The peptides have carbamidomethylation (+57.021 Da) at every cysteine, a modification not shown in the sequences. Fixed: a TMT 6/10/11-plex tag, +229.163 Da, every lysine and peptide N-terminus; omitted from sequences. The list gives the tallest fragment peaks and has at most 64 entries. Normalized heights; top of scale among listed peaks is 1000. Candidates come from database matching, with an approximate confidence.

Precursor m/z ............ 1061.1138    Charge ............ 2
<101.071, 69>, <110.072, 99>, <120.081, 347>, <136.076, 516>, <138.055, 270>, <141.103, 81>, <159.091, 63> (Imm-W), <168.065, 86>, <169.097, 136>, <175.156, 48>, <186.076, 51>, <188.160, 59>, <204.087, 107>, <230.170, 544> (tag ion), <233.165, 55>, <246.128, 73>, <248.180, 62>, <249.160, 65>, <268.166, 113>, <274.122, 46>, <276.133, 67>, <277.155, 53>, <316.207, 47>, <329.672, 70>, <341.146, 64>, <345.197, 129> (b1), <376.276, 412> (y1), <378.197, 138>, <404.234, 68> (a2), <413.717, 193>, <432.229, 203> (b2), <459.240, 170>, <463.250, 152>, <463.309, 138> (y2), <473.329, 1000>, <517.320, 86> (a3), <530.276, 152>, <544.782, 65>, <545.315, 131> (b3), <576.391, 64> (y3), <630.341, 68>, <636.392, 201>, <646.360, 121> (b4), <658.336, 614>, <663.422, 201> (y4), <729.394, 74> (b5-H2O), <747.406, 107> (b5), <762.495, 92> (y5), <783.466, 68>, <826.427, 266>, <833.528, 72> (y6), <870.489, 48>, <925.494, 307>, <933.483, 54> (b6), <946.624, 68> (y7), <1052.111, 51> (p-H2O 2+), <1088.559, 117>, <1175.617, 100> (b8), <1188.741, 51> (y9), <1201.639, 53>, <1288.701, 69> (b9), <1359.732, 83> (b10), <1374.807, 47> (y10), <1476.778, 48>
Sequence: DSITTWEILAVSLSK
Match confidence: 99%
Modifications: only the fixed ones
Molecular formula: C91[13C]8H163N19[15N]2O29
Calculated mass: 2120.2135 Da
Precursor mass error: -0.2 ppm
Bond coverage: 13 of 14
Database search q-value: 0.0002
Stretches of unproven order: E7-I8

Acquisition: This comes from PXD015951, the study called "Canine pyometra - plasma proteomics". The sample was sourced from Canis lupus familiaris. Sample conditions: material: blood plasma. Protease for the digest: trypsin. The peptides were measured on Q Exactive Plus.